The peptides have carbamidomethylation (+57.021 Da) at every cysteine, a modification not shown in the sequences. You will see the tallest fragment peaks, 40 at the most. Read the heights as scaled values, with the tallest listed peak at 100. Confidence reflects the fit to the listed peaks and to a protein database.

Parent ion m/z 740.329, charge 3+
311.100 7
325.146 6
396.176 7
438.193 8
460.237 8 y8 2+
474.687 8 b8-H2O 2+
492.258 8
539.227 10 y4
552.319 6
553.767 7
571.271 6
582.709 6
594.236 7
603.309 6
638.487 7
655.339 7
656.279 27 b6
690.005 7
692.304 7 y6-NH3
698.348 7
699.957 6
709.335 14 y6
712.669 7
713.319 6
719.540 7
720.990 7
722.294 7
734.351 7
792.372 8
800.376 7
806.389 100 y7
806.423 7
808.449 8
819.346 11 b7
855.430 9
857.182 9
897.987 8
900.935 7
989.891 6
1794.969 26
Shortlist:
1) M(+15.99)HSINGYM(+15.99)YGNLPGLTMCK | probable
Calculated monoisotopic mass: 2217.9679 Da | Intensity explained: 43% | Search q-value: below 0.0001 | Precursor neutral mass: 2217.965 Da | Order not fixed by the main ion series: M1-G6, M8-N11, G14-L15, T16-K19

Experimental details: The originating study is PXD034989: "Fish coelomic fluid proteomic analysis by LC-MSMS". The protein sample was treated with trypsin for digestion. Tandem mass spectra were obtained on timsTOF Pro.